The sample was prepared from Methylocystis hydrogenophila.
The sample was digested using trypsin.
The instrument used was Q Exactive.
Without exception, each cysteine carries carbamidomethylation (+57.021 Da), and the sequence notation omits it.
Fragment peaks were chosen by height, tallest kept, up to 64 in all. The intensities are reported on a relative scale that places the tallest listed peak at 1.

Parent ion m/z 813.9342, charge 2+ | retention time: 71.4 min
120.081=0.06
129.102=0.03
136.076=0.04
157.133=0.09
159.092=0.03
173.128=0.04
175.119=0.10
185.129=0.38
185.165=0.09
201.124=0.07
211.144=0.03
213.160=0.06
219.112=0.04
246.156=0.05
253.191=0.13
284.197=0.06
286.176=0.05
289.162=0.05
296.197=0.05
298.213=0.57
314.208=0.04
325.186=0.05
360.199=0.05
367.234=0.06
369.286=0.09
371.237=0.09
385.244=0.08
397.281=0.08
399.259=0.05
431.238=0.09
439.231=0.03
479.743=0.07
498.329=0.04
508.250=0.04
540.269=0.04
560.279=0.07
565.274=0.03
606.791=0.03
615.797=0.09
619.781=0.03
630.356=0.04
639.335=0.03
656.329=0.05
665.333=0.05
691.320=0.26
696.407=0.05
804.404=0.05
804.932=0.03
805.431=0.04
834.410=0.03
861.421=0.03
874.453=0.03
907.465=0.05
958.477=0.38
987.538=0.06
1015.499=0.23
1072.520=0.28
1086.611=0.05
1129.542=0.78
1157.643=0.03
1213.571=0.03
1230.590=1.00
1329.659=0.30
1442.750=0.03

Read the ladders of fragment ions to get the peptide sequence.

Neutral precursor mass: 1625.854 Da, from m/z 813.9342 at charge 2+.

Series: y; read from: C-terminus; start: water plus a proton (19.018):
y1 175.119: +156.101 = R
y2 289.162: +114.043 = N
y3 360.199: +71.037 = A
y4 431.238: +71.039 = A
y5 560.279: +129.041 = E
y6 691.320: +131.041 = M
y7 804.404: +113.084 = L/I
y8 861.421: +57.017 = G
y9 958.477: +97.056 = P
y10 1015.499: +57.022 = G
y11 1072.520: +57.021 = G
y12 1129.542: +57.022 = G
y13 1230.590: +101.048 = T
y14 1329.659: +99.069 = V
y15 1442.750: +113.091 = L/I
Last y ion to MH+: 184.11 = tentatively A + L/I, order unknown

b-ion ladder, read starting at the N-terminus, from a single proton (1.007):
b2 185.129: +184.122 = tentatively A + L/I, order unknown
b3 298.213: +113.084 = L/I
b4 397.281: +99.068 = V
b5 498.329: +101.048 = T

Result: <gap 184.122>LVTGGGPGLMEAANR, incomplete where a mass is shown. Leu and Ile weigh the same, so both are written L.

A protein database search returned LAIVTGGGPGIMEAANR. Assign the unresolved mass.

The gap of 184.122 is LA, calculated 184.121.
The peptide's calculated mass is 1625.856 Da.

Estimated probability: 99%
Explained peaks:
a2: 157.133
internal-VT-CO: 173.128
y1: 175.119
b2: 185.129
internal-IV-CO: 185.165
internal-VT: 201.124
internal-IV: 213.160
internal-AIV: 284.197
y2: 289.162
internal-IVT-H2O: 296.197
b3: 298.213
internal-IVT: 314.208
internal-GPGI: 325.186
y3: 360.199
a4: 369.286
internal-AIVT: 385.244
b4: 397.281
y4: 431.238
y9++: 479.743
b5: 498.329
y10++: 508.250
y5: 560.279
y12++: 565.274
y13-H2O++: 606.791
y13++: 615.797
y14-H2O++: 656.329
y14++: 665.333
y6: 691.320
y7: 804.404
parent-H2O++: 804.932
parent-H2O++ 13C: 805.431
y8: 861.421
y9: 958.477
y10: 1015.499
y11: 1072.520
y12: 1129.542
y13-NH3: 1213.571
y13: 1230.590
y14: 1329.659
y15: 1442.750